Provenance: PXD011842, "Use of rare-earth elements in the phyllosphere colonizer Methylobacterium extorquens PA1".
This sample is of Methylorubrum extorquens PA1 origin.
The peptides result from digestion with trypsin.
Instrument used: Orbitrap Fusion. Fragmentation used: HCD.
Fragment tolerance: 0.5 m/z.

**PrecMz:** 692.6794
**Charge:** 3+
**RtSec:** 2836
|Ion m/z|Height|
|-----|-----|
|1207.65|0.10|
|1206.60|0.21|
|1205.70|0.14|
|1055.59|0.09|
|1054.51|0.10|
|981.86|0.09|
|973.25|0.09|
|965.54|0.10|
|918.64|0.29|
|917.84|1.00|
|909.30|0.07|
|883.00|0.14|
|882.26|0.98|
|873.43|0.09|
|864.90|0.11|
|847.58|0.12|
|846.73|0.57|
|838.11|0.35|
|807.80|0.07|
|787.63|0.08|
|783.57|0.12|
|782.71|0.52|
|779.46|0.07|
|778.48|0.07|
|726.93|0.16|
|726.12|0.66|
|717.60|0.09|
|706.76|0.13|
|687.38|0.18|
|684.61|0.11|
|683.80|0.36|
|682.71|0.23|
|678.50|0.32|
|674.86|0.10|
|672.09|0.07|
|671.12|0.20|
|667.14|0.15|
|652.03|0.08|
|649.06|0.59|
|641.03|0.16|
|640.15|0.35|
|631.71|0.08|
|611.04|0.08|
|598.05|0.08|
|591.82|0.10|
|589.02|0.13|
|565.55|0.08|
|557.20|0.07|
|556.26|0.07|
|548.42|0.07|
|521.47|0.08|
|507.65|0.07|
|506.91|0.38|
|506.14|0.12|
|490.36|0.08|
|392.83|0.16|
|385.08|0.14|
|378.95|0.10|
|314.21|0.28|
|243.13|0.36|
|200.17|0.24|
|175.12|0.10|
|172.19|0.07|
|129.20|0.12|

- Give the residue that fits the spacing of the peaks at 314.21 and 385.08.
  Gap 70.87: alanine (A), residue mass 71.04.

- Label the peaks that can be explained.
  y1 175.12, b2 243.13, b3 314.21, b4 385.08, y4 or b10²⁺ 521.47, y12²⁺ 682.71, y13²⁺ 726.12, y14²⁺ 782.71, y15²⁺ 846.73, y16²⁺ 882.26, y17²⁺ 917.84, y18²⁺ 981.86

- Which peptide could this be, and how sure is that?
  [Carbamyl]-AQAAQISGDRDAAEQAFKR (85%) / another sequence or form (15%)

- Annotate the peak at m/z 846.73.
  That's y15²⁺ at m/z 846.73, in other words the last 15 residues (QISGDRDAAEQAFKR), charge 2+.

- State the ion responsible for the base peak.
  m/z 917.84, ion y17²⁺, the last 17 residues (AAQISGDRDAAEQAFKR), charge 2+.

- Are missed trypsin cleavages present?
  2 altogether: after R10 and K18.